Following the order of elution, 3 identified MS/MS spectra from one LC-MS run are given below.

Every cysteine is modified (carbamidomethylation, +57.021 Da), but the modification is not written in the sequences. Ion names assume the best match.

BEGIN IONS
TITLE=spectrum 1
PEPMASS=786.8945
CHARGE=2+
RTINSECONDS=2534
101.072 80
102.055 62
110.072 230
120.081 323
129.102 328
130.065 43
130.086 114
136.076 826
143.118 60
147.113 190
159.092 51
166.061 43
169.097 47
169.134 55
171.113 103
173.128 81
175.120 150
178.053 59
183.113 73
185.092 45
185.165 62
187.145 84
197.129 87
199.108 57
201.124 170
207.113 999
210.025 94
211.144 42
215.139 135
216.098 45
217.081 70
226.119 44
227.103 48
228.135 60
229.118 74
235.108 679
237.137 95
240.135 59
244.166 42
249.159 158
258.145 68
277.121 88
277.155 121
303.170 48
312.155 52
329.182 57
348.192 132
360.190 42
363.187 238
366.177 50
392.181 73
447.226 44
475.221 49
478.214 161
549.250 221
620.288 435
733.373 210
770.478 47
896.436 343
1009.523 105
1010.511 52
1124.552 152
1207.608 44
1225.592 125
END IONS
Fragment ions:
102.055: imm. E
129.102: y1-H2O
130.086: y1-NH3
136.076: imm. Y
147.113: y1
187.145: LT-CO internal
197.129: LT-H2O internal
201.124: N[Deamidated]L-CO internal
207.113: a2
215.139: LT internal
217.081: TN[Deamidated] internal
229.118: N[Deamidated]L internal
235.108: b2
249.159: YL-CO internal
258.145: y2-H2O
277.155: YL internal
348.192: b3
363.187: y3
392.181: N[Deamidated]LY internal
478.214: y4
549.250: y5
620.288: y6
733.373: y7
896.436: y8
1009.523: y9
1124.552: y10
1225.592: y11
Leading candidate: AYLTN[Deamidated]LYIAADSEK
Posterior probability: 99%
Other contenders: none in contention
Molecular formula: C71H109N15O25; From protein: Cytosolic 5'-nucleotidase 1B (NT5C1B, Q96P26); Location: 421-434; Neutral mass: 1571.774 Da

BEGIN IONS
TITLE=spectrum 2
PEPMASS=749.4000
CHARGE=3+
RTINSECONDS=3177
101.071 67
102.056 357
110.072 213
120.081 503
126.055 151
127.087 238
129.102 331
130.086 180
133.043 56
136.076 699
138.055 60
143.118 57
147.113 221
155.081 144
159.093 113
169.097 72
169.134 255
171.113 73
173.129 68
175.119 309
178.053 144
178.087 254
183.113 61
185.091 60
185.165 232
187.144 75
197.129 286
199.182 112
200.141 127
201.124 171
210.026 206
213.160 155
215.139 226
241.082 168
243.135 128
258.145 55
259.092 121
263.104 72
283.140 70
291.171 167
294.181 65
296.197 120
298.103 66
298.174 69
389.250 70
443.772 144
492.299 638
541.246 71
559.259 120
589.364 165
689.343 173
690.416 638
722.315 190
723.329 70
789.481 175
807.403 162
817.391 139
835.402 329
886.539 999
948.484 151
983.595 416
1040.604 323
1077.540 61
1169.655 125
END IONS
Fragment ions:
102.056: imm. E
127.087: GP-CO internal
133.043: imm. C(cam)
136.076: imm. Y
143.118: a1
155.081: GP internal
169.134: PV-CO internal
171.113: b1
173.129: VT-CO internal
175.119: y1
183.113: VT-H2O internal
185.165: VL-CO internal
187.144: LT-CO internal
197.129: PV internal
201.124: VT internal
213.160: VL internal
215.139: LT internal
241.082: EE-H2O internal
243.135: LE internal
259.092: EE internal
294.181: PPV internal
298.174: PVT internal
389.250: y3
443.772: y8²⁺
492.299: y9²⁺
541.246: b4-H2O
559.259: b4
589.364: y5
690.416: y6
722.315: b5
789.481: y7
807.403: a6
817.391: b6-H2O
835.402: b6
886.539: y8
948.484: b7
983.595: y9
1040.604: y10
1077.540: b8
1169.655: y11
Leading candidate: [Acetyl]-KCDLYLLEEGPPVTTVLTR
Posterior probability: 99%
Other contenders: none in contention
Molecular formula: C100H164N24O32S; From protein: Pyruvate dehydrogenase E1 component subunit alpha, testis-specific form, mitochondrial (PDHA2, P29803); Location: 38-56; Neutral mass: 2245.178 Da

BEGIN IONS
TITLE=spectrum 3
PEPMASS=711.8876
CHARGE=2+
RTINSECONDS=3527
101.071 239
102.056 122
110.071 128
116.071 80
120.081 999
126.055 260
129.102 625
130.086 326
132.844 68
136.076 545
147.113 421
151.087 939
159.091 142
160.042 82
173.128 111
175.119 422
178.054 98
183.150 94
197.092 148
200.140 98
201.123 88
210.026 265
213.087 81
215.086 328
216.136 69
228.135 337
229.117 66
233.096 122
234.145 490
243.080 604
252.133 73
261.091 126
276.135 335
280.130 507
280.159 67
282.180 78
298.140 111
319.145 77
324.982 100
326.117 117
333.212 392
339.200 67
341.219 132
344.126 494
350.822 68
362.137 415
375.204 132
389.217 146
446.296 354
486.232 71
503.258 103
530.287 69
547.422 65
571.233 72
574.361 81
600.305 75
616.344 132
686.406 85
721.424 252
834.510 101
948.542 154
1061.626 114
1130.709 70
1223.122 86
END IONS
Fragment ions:
101.071: imm. Q
120.081: imm. F
129.102: y1-H2O
130.086: y1-NH3
147.113: y1
197.092: b2-CH4SO
200.140: LN-CO internal
216.136: y2-H2O
228.135: LN internal
233.096: a2
234.145: y2
243.080: b2-H2O
261.091: b2
276.135: FQ internal
298.140: b3-CH4SO
333.212: y3
341.219: LNL internal
344.126: b3-H2O
362.137: b3
375.204: NLF internal
389.217: LFQ internal
446.296: y4
503.258: NLFQ internal
574.361: y5
721.424: y6
834.510: y7
948.542: y8
1061.626: y9
Leading candidate: [Acetyl]-M[Oxidation]ATLNLFQIVSK
Posterior probability: 99%
Other contenders: none in contention
Molecular formula: C64H107N15O19S; From protein: Coiled-coil domain-containing protein 42 (CCDC42, Q96M95); Location: 261-272; Neutral mass: 1421.761 Da

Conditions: Species of origin: Homo sapiens. The sample: material: ejaculated spermatozoa. Enzyme: trypsin. The spectra were recorded with HCD fragmentation.